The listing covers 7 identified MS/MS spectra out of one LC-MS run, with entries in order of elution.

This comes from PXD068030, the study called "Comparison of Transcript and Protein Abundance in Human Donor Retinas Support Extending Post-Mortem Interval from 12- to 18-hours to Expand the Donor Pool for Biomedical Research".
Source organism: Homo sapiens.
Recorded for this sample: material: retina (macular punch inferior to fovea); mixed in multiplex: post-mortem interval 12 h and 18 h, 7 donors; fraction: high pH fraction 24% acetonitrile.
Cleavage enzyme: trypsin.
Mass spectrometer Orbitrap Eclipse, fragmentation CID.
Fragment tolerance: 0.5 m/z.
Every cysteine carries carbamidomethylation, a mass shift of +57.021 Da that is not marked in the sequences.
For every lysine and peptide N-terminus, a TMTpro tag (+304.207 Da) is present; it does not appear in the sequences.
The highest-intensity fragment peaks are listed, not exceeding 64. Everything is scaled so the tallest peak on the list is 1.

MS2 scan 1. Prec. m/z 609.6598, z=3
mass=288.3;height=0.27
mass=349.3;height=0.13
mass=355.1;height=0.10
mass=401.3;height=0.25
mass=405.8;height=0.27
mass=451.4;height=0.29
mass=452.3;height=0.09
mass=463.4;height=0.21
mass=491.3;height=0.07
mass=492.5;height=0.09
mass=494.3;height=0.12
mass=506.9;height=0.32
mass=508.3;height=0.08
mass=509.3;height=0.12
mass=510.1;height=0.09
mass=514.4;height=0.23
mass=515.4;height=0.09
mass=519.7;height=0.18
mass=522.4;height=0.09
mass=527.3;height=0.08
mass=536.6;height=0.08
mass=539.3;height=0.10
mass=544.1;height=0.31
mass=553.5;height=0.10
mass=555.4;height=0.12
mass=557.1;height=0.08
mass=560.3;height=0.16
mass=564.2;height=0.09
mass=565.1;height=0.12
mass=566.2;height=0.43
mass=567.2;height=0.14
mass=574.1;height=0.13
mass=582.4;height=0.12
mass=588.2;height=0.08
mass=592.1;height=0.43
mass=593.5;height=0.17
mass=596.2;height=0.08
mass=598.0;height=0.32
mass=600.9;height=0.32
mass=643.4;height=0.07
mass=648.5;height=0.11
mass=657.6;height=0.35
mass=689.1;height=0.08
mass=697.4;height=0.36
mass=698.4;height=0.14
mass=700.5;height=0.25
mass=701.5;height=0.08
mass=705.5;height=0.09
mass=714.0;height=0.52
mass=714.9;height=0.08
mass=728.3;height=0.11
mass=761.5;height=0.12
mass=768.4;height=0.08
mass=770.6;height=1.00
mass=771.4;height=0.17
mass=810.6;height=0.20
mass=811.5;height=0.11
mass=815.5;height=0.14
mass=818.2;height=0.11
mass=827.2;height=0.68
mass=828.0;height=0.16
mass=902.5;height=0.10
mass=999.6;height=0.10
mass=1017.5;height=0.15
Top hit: NFMLDSN[+0.9840]GELLIR (confident)
Peak labels: y2 (288.3), y3 (401.3), b6^2 (506.9), y9^2 (509.3), y4 (514.4), y4 M+1 (515.4), b7-18^2 (555.4), b7^2 (564.2), y10^2 (566.2), y5 (643.4), b9-18^2 (648.5), b9^2 (657.6), b3 (697.4), b3 M+1 (698.4), y6 (700.5), y6 M+1 (701.5), b10^2 (714.0), b11-18^2 (761.5), b11^2 (770.6), b4 (810.6), b4 M+1 (811.5), y7 (815.5), b12^2 (827.2), y8 (902.5), y9 (1017.5)

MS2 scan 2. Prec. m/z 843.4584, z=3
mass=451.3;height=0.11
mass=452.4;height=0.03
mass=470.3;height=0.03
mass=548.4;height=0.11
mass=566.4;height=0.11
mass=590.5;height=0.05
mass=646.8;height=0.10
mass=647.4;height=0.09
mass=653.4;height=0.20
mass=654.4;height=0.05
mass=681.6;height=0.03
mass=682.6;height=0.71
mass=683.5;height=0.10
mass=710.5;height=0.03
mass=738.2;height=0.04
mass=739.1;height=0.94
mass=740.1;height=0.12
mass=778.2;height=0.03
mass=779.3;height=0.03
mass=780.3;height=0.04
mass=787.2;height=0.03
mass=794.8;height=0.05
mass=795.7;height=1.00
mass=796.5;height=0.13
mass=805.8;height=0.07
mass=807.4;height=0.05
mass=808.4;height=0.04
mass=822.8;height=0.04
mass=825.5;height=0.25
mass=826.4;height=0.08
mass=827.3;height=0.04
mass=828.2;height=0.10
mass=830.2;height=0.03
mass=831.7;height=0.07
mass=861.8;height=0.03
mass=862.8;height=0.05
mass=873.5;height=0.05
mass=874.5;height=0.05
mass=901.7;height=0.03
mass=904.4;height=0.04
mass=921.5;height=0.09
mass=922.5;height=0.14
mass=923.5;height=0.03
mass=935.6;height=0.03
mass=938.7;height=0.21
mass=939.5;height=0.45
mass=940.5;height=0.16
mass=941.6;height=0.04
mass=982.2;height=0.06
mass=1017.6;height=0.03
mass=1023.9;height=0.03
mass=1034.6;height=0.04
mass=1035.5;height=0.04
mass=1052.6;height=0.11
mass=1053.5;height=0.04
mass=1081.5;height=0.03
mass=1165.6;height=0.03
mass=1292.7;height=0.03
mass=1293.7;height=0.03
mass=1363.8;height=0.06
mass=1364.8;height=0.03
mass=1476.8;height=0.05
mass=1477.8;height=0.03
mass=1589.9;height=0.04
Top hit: ESTSLLDELALINN[+0.9840]GSDK (confident)
Peak labels: y1 (451.3), y1 M+1 (452.4), y6^2 (470.3), y2-18 (548.4), y2 (566.4), b9^2 (646.8), y3 (653.4), y3 M+1 (654.4), b10^2 (682.6), y4 (710.5), b11^2 (739.1), b12^2 (795.7), y5-18 (807.4), y5 (825.5), y5 M+1 (826.4), y6-18 (921.5), y6-17 (922.5), y6-17 M+1 (923.5), b6 (935.6), b15^2 (938.7), y6 (939.5), y6 M+1 (940.5), b16^2 (982.2), y7-18 (1034.6), y7-17 (1035.5), y7 (1052.6), y7 M+1 (1053.5), y8 (1165.6), b9 (1292.7), b9 M+1 (1293.7), b10 (1363.8), b10 M+1 (1364.8), b11 (1476.8), b11 M+1 (1477.8), b12 (1589.9)

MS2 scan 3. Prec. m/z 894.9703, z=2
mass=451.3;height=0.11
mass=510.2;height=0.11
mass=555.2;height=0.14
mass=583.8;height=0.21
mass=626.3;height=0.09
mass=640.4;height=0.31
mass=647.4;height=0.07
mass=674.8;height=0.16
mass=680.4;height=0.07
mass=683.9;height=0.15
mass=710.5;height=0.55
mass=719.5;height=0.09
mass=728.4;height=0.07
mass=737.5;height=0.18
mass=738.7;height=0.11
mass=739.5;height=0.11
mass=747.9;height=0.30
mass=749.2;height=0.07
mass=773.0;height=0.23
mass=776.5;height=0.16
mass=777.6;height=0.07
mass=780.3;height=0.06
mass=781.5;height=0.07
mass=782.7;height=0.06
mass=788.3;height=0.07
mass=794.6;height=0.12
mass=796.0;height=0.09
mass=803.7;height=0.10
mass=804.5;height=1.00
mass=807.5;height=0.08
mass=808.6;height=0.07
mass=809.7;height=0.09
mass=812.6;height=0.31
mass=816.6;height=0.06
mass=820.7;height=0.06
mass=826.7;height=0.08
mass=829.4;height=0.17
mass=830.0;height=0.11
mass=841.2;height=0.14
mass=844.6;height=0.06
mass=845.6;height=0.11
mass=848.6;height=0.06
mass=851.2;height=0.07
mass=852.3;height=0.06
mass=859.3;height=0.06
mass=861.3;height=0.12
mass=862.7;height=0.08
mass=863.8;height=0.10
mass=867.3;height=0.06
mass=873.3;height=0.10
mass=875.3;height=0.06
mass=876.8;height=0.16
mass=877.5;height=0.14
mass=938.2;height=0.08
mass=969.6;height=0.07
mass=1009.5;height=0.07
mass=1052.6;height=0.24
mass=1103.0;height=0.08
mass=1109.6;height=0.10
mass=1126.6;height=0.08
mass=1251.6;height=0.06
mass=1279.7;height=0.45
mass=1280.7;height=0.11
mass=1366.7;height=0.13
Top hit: QLTEIYGGLSAGEF (probable)
Peak labels: y5 (510.2), b3 (647.4), y7 (680.4), b4 (776.5), b4 M+1 (777.6), b6 (1052.6), b7 (1109.6), b9 (1279.7), b9 M+1 (1280.7), b10 (1366.7)

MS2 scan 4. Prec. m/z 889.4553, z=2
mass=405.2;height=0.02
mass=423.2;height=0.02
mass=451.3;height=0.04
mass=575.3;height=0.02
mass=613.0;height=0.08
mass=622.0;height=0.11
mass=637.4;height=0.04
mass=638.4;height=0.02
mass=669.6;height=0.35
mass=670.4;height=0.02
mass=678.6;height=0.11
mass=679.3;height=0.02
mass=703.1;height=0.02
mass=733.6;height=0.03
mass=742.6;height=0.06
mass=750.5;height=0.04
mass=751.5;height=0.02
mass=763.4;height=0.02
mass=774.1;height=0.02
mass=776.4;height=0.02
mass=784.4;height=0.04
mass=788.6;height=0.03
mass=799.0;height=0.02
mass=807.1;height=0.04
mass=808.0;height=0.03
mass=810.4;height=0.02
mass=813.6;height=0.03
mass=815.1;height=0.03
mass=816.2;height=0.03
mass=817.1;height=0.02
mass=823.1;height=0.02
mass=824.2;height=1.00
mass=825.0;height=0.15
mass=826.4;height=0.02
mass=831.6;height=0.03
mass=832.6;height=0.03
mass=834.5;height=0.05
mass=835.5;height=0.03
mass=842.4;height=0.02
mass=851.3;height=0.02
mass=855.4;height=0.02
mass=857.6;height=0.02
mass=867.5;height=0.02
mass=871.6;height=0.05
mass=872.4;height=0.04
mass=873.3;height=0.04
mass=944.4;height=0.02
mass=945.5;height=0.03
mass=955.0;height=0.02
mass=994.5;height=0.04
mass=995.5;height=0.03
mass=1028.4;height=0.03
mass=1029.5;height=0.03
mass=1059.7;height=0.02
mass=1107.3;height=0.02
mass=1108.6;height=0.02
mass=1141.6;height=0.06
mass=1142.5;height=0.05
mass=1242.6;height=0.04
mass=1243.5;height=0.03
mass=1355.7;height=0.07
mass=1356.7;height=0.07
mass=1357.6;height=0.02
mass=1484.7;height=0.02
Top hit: SIEEACFTLQYL (probable)
Peak labels: y3-18 (405.2), y3 (423.2), y5 (637.4), y5 M+1 (638.4), b4 (763.4), y6 (784.4), b5 (834.5), b5 M+1 (835.5), y7 (944.4), b6 (994.5), b6 M+1 (995.5), b7 (1141.6), b7 M+1 (1142.5), b8 (1242.6), b8 M+1 (1243.5), b9 (1355.7)

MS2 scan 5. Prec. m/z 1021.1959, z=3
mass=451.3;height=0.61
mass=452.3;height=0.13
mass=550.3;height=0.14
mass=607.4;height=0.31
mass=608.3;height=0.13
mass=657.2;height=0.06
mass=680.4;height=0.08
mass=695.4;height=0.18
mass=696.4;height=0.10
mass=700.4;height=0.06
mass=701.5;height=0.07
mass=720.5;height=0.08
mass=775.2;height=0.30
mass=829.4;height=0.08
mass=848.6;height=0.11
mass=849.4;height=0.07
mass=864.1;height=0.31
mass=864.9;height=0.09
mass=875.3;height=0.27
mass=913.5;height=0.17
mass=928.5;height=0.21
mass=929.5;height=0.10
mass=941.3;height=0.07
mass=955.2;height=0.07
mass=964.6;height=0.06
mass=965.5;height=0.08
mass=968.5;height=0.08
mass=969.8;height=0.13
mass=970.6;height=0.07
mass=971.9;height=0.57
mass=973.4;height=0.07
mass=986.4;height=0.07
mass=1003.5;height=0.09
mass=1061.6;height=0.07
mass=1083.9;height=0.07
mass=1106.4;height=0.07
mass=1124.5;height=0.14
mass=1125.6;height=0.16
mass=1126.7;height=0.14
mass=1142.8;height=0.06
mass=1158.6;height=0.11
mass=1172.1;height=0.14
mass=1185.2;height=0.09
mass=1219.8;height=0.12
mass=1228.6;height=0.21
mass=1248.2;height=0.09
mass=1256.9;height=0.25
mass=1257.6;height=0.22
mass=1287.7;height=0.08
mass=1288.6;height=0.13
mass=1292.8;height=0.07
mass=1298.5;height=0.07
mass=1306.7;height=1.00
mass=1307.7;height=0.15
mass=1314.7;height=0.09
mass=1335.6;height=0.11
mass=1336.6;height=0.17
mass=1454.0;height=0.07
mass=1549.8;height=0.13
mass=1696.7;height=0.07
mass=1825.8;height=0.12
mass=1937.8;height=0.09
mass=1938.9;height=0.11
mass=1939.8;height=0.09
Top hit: NAPLEVTEENFFEICDELGVK (confident)
Peak labels: y1 (451.3), y1 M+1 (452.3), y2 (550.3), y3 (607.4), y3 M+1 (608.3), b4 (700.4), b10^2 (701.5), y4 (720.5), b11^2 (775.2), b5 (829.4), b12^2 (848.6), b6 (928.5), b6 M+1 (929.5), y6 (964.6), b14^2 (969.8), y7 (1124.5), b8 (1158.6), b19^2 (1256.9), b9 (1287.7)

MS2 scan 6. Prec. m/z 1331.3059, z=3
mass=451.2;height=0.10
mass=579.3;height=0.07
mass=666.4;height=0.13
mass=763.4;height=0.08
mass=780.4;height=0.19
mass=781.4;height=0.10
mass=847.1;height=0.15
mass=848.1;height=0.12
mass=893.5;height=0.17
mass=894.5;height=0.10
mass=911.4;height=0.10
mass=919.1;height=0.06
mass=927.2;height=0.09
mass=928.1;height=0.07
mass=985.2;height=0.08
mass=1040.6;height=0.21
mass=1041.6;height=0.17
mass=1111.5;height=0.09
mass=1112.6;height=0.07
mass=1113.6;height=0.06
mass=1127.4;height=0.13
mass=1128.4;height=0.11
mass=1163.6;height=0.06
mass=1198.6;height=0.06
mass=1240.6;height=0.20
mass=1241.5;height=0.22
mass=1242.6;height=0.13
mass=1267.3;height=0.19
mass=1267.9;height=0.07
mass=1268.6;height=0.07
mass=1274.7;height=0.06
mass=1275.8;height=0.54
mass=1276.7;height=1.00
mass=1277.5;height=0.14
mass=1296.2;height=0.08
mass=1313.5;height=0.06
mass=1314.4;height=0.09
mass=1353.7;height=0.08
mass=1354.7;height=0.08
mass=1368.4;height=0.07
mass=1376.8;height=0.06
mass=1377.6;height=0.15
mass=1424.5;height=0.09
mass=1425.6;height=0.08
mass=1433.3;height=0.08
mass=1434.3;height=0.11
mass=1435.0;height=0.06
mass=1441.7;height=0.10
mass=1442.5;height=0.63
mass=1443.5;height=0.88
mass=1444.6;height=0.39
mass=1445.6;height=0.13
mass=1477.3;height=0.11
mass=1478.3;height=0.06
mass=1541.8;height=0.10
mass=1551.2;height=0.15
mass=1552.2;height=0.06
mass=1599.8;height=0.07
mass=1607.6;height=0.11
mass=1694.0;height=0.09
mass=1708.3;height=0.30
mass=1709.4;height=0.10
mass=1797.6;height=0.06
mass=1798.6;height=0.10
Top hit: GFTDADN[+0.9840]TWEPEENLDCPELIEAFLNSQK (probable)
Peak labels: y1 (451.2), y2 (579.3), y3 (666.4), y4-17 (763.4), y4 (780.4), y4 M+1 (781.4), y12^2 (847.1), y5 (893.5), y5 M+1 (894.5), b6 (911.4), y13^2 (927.2), y6 (1040.6), y6 M+1 (1041.6), y7 (1111.5), y7 M+1 (1112.6), b8 (1127.4), b8 M+1 (1128.4), y8 (1240.6), y19^2 (1275.8), b9 (1313.5), y9 (1353.7), y9 M+1 (1354.7), b21^2 (1376.8), y21^2 (1433.3), b10 (1442.5), b13 (1797.6)

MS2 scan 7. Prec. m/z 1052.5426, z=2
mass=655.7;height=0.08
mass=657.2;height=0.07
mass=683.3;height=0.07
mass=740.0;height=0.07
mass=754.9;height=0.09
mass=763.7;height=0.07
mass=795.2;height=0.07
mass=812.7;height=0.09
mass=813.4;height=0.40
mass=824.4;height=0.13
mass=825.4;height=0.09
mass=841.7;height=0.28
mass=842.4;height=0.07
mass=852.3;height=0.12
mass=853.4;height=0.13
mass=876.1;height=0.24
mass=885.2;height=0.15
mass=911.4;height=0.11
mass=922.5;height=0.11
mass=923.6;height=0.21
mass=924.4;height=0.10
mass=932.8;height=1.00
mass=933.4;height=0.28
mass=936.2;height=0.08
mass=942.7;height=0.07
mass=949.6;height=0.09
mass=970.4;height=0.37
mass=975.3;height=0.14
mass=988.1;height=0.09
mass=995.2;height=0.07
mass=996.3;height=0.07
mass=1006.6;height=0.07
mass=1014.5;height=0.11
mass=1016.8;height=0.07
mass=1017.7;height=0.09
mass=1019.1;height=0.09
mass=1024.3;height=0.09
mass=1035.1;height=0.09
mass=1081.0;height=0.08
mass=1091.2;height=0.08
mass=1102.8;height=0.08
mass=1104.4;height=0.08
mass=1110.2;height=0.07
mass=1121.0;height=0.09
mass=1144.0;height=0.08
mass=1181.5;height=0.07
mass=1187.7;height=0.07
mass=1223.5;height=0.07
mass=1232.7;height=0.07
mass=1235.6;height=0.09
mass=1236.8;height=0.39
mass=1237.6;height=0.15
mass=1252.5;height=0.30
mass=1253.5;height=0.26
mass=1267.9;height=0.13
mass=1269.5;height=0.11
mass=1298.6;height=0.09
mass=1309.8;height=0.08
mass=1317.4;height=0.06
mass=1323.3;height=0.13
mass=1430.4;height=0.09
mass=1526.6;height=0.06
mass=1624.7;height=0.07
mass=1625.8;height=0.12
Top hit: SADFVVESIGSEVGSLGF (probable)
Peak labels: y8 (795.2), b5 (824.4), y9 (852.3), b6 (923.6), b6 M+1 (924.4), y12 (1181.5), b9 (1252.5), b9 M+1 (1253.5), b10 (1309.8), y15 (1526.6), b13 (1624.7)